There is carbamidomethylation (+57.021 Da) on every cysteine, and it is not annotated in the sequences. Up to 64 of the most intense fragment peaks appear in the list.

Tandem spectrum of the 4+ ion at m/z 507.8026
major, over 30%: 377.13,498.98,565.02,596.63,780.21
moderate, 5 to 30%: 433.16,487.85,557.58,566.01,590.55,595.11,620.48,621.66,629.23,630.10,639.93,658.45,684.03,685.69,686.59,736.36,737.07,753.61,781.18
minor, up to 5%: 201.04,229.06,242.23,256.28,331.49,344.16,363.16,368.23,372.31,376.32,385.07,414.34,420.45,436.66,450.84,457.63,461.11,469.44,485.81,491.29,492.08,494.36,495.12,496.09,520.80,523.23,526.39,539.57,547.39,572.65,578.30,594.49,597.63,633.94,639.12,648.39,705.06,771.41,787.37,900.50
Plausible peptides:
#1 LKDISTLEPLKKLECLK, probability 99%
Elemental formula: C91H162N22O27S | Calculated monoisotopic mass: 2027.1700 Da | Precursor mass error: +5.5 ppm | Share of listed intensity explained: 58% | Bond coverage: 7 of 16 | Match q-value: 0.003 | Taxon: Homo sapiens | Residues the ladder does not order: L1-K2, D3-I4, L10-K17
Identified fragments: 565.02 y9(2+); 498.98 b9(2+); 596.63 y15(3+); 780.21 y13(2+); 377.13 y9(3+); 629.23 y10(2+); 658.45 b6; 753.61 b7-H2O; 557.58 b5; 685.69 y11(2+); 736.36 y12(2+)

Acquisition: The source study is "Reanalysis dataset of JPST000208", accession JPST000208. The sample derives from Homo sapiens. Sample details: material: cultured cells; health: colorectal cancer; mixed cell lines: SW480 (non-metastatic) and SW620 (metastatic). Digest: trypsin. Analysis was carried out on LTQ Orbitrap Velos. Low-resolution MS/MS; allow 0.5 m/z on fragment masses.